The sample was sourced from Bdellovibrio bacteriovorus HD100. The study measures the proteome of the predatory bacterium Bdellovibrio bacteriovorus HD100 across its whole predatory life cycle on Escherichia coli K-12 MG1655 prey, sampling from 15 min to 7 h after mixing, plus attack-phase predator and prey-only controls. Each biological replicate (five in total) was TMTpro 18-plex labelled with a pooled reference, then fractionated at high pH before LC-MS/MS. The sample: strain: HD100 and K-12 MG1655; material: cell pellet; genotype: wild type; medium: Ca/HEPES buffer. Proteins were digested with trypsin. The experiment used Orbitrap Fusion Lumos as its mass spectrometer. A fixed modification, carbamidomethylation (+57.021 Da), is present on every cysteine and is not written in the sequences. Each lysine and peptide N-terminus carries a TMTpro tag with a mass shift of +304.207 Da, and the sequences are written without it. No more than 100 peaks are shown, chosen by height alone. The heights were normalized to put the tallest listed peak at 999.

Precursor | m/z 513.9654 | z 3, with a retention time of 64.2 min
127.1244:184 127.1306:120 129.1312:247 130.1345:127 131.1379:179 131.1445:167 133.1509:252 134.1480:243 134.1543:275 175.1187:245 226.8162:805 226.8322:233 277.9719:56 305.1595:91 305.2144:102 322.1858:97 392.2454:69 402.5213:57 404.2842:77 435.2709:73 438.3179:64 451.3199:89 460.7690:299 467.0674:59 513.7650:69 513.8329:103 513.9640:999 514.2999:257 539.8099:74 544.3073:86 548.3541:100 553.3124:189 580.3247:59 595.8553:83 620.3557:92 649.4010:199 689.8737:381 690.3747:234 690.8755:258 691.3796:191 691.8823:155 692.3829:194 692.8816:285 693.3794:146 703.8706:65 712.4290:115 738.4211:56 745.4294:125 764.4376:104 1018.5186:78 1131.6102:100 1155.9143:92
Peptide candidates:
#1 SLDRDTLIFR - 99%
Modified residues: only the fixed ones | Elemental formula: C62[13C]7H115N17[15N]2O20 | Calculated monoisotopic mass: 1538.8741 Da | Precursor error: +0.2 ppm | Share of listed intensity explained: 53% | Backbone bonds with an ion: 7 of 9 | Taxon: Bdellovibrio bacteriovorus | Residues the ladder does not order: L2-D3, R4-D5
Peak identities: 127.1244 = reporter, 127.1306 = reporter, 129.1312 = reporter, 130.1345 = reporter, 131.1379 = reporter, 131.1445 = reporter, 133.1509 = reporter, 134.1480 = reporter, 134.1543 = reporter, 175.1187 = y(1), 305.1595 = y(2)-NH3, 305.2144 = intact tag, 322.1858 = y(2), 392.2454 = b(1), 435.2709 = y(3), 460.7690 = y(7)++, 513.9640 = parent+++, 514.2999 = parent+++ M+1, 544.3073 = b(7)-H2O++, 548.3541 = y(4), 553.3124 = b(7)++, 620.3557 = b(3), 649.4010 = y(5), 1131.6102 = y(9)-NH3